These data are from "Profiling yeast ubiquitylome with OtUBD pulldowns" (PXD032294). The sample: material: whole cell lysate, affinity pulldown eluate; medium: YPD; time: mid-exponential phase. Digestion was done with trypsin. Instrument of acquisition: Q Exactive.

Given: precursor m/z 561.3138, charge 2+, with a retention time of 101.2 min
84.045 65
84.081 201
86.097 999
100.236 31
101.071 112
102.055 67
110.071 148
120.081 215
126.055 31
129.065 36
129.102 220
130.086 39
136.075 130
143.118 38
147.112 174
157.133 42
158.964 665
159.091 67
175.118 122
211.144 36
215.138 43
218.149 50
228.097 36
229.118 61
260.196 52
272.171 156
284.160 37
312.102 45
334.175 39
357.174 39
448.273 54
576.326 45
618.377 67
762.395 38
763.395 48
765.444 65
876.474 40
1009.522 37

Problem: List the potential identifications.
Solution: IDQFGISTLK (very high, 99%)

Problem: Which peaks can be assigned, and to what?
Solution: {"84.05": "immonium Q-NH3", "84.08": "immonium K-NH3", "86.10": "immonium L/I", "101.07": "immonium Q", "120.08": "immonium F", "129.10": "y1-H2O", "130.09": "y1-NH3", "147.11": "y1", "215.14": "internal TL", "229.12": "b2", "260.20": "y2", "357.17": "b3", "448.27": "y4", "618.38": "y6", "765.44": "y7", "876.47": "y8-NH3"}

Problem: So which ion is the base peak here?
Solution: Assignment for m/z 86.097: immonium L/I, i.e. the immonium ion of leucine or isoleucine.

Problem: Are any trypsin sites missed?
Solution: No.

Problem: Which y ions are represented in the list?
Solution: y1, y2, y4, y6 and y7.